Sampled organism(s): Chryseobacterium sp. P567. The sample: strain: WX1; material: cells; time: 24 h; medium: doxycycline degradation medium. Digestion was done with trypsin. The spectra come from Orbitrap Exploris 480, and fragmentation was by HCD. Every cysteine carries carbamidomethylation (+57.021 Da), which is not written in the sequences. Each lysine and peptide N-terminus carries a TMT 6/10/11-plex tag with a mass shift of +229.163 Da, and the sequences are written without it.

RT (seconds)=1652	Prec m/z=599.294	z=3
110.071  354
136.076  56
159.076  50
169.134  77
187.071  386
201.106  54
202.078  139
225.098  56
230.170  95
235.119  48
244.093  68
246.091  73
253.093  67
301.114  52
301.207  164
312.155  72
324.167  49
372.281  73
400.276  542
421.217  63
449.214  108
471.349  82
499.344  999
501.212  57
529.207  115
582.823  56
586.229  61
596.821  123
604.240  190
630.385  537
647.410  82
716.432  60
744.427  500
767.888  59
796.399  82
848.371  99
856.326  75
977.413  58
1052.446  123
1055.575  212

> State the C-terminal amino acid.
That is glycine (G).

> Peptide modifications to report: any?
No, none to report.

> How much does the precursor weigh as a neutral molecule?
Taking the proton mass 1.00728 off the m/z and then multiplying by 3 gives 1794.860 Da.

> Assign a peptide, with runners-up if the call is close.
AVVMNPVDHPMGGGEG
Confidence: secure

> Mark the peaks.
immonium H 110.07, y(2)-H2O 187.07, internal DH-CO 225.10, intact tag 230.17, internal HP 235.12, y(3)-H2O 244.09, internal MN 246.09, internal DH 253.09, y(4)-H2O 301.11, b(1) 301.21, internal PVD 312.16, a(2) 372.28, b(2) 400.28, internal PVDH 449.21, a(3) 471.35, b(3) 499.34, internal PMGGGE 529.21, y(7)-H2O 586.23, b(9)^2+ 596.82, y(7) 604.24, b(4) 630.39, a(5) 716.43, b(5) 744.43, b(13)^2+ 767.89, b(14)^2+ 796.40, y(9) 856.33, y(11) 1052.45, b(8) 1055.58

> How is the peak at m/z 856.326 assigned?
m/z 856.326 is labelled y(9), which refers to the last 9 residues (DHPMGGGEG), charge 1+.

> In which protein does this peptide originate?
Large ribosomal subunit protein uL2 (rplB, A0A1Z3W7B8, Chryseobacterium indologenes), residues 222 to 237; it is shared, with other genes numbering 1.

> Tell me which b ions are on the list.
b1, b2, b3, b4, b5, b8, b9, b13 and b14.